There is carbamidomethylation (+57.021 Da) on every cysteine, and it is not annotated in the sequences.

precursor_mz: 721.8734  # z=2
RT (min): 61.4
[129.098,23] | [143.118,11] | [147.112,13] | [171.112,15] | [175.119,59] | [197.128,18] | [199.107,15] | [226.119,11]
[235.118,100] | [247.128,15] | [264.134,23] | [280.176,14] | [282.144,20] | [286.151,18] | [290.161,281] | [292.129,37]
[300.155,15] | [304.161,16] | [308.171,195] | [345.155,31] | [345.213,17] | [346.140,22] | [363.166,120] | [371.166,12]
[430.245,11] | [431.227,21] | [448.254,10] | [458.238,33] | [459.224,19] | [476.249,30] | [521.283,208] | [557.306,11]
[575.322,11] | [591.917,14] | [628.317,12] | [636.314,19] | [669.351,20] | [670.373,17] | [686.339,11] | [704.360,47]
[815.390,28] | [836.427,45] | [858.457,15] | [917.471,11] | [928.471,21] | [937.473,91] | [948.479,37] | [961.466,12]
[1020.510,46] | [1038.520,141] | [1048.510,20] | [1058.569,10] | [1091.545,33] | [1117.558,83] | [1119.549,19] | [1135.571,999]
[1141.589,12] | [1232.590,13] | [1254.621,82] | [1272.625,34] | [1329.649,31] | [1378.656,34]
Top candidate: GIHPTTISDAFQR
Reliability: firm, 99%
Modifications: none | Molecular formula: C63H99N19O20 | Calculated mass: 1441.7314 Da | Precursor mass error: +0.6 ppm | Bonds covered: 8 of 12
Annotation: 143.118 a2 | 171.112 b2 | 175.119 y1 | 199.107 PT internal | 235.118 HP internal | 280.176 a3 | 282.144 PTT-18 internal | 286.151 y2-17 | 290.161 b3-18 | 300.155 PTT internal | 304.161 b6(2+) | 308.171 b3 | 521.283 y4 | 636.314 y5 | 836.427 y7 | 937.473 y8 | 1020.510 y9-18 | 1038.520 y9 | 1117.558 y10-18 | 1135.571 y10 | 1254.621 y11-18 | 1272.625 y11

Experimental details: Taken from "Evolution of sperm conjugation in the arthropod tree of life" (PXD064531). Recorded for this sample: organism: Cuerna striata; material: spermatostyles (pooled from several males); extract: SDS-PAGE gel slice, in-gel tryptic digest; fraction: gel slice 2. Cleavage enzyme: trypsin. The experiment used Orbitrap Fusion Lumos as its mass spectrometer.